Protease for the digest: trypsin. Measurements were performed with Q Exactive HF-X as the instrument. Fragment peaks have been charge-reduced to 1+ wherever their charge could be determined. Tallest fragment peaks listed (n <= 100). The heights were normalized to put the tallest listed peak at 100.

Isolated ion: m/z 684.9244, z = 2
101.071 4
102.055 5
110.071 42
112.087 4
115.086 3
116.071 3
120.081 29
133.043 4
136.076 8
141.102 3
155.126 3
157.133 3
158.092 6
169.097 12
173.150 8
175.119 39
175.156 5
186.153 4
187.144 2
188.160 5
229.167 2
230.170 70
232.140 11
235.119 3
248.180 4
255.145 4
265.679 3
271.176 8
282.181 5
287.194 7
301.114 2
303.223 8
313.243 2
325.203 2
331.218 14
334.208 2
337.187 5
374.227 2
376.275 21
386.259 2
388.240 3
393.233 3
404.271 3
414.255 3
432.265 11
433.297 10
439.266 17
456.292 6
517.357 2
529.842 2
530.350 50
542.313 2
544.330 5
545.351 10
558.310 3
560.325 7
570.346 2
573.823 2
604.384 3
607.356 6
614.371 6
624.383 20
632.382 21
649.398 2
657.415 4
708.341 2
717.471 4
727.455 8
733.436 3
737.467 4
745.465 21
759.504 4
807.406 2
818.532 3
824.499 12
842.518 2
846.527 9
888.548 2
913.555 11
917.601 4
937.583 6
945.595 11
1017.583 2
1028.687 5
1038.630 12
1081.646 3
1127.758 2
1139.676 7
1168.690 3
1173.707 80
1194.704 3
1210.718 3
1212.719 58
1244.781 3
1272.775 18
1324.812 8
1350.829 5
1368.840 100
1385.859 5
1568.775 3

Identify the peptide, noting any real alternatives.
1. [TMT6plex]-TTLSLPAPAIR (high)

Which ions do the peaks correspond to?
112.087 R-NH3 immonium; 158.092 y1-NH3; 175.119 y1; 230.170 intact tag; 271.176 y2-NH3; 282.181 internal LPA; 303.223 a1; 331.218 b1; 337.187 internal PAPA; 404.271 a2; 414.255 b2-H2O; 432.265 b2; 439.266 y4-NH3; 456.292 y4; 517.357 a3; 545.351 b3; 604.384 a4; 607.356 y6-NH3; 614.371 b4-H2O; 624.383 y6; 632.382 b4; 717.471 a5; 727.455 b5-H2O; 737.467 y7; 745.465 b5; 824.499 y8; 842.518 b6; 913.555 b7; 937.583 y9; 1038.630 y10; 1081.646 b9; 1368.840 parent